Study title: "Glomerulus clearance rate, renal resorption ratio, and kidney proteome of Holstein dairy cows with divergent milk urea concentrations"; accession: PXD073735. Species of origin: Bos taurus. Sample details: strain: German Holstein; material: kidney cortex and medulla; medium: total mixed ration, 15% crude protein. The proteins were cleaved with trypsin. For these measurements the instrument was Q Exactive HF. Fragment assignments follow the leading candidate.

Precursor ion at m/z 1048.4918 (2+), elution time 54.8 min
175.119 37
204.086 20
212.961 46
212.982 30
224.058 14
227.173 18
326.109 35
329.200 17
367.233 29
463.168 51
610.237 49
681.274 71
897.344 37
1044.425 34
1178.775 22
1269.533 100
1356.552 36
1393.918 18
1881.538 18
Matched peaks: 175.119 y1; 227.173 b2; 326.109 y2; 367.233 b4-H2O; 463.168 y3; 610.237 y4; 681.274 y5; 897.344 y7; 1044.425 y8; 1269.533 y10; 1356.552 y11
Peptide: IIGTLQNSPQFSEAFHC[Trioxidation]R
Reliability: probable
Calculated mass: 2094.9793 Da
Error: -4.9 ppm
Intensity explained: 73%
Protein match: Neprilysin (MME, E1BPL8)
Taxon: Bos taurus
Precursor neutral mass: 2094.969 Da